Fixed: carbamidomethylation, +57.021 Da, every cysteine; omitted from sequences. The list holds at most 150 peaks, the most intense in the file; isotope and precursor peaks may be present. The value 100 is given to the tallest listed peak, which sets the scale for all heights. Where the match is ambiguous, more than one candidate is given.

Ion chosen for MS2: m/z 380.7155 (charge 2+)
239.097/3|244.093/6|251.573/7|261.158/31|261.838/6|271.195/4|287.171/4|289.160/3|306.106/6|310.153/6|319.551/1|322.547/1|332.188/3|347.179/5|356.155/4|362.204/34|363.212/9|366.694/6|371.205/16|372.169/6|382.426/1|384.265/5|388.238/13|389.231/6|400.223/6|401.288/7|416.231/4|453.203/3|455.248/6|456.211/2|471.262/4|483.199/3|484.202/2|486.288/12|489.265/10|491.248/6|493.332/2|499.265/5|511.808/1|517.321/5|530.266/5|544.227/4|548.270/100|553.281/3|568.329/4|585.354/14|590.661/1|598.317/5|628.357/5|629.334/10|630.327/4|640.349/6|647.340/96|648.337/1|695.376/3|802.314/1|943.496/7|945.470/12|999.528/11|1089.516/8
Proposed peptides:
1. IVGETGGK: confident
Mods: none | Molecular formula: C32H57N9O12 | Theoretical neutral mass: 759.4127 Da | Precursor mass error: +5.0 ppm | Cleavages seen: 5 of 7 | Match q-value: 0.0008
Annotated peaks: 261.158: y3, 362.204: y4, 491.248: y5, 530.266: y6-H2O, 548.270: y6, 629.334: y7-H2O, 647.340: y7

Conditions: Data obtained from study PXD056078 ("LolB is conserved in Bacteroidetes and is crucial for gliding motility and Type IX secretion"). Taxonomy: Flavobacterium johnsoniae. Proteins were proteolysed with trypsin. Measured on timsTOF Pro.